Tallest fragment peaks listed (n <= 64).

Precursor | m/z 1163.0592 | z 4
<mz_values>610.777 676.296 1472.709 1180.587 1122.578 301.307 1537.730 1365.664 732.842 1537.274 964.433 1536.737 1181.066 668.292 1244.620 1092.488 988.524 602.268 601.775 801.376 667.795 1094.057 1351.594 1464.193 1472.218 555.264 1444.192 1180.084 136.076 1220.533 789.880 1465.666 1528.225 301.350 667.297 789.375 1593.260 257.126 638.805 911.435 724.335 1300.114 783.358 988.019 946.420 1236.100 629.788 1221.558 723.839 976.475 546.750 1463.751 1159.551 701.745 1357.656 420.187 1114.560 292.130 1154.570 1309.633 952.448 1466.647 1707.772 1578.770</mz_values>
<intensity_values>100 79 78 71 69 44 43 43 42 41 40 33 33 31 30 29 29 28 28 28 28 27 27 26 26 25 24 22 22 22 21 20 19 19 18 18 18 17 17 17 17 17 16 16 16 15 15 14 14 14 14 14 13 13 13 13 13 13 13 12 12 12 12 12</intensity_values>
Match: EQQRQMYQQMLLEGGVNQEDGPDQQQNLTEQFLNRSIQK, probability 90%
Formula: C194H310N60O69S2
Calculated mass: 4648.2035 Da
Cleavages seen: 14 of 38
Protein match: WD repeat-containing protein 47 (Wdr47, Q8CGF6)
Protein's organism: Mus musculus
Peak labels: 136.08 is Imm-Y; 257.13 is QQ internal; 292.13 is YQ internal; 420.19 is YQQ internal; 546.75 is b8^2; 601.78 is b9-H2O^2; 602.27 is b9-NH3^2; 610.78 is b9^2; 667.30 is b10-H2O^2; 667.80 is b10-NH3^2; 668.29 is b10-NH3^2+i; 676.30 is b10^2; 723.84 is b11-H2O^2; 724.34 is b11-NH3^2; 732.84 is b11^2; 783.36 is b6-H2O; 789.38 is b12^2; 789.88 is b12^2+i; 801.38 is b6; 946.42 is b7-H2O; 964.43 is b7; 988.02 is y16^2; 988.52 is y16^2+i; 1092.49 is b8; 1094.06 is y18^2; 1122.58 is y19^2; 1180.08 is y20^2; 1220.53 is b9; 1236.10 is y21-NH3^2; 1244.62 is y21^2; 1300.11 is y22-NH3^2; 1351.59 is b10; 1365.66 is y23^2; 1472.22 is y26^2; 1472.71 is y26^2+i; 1528.23 is y27-NH3^2; 1536.74 is y27^2; 1593.26 is y28^2

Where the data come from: The sample originates from Mus musculus. Sample conditions: strain: C57BL/10J; extract: SDS lysate, MED FASP LysC and trypsin digest. The sample was digested using trypsin. The instrument in this experiment was Q Exactive HF; ions were fragmented by HCD.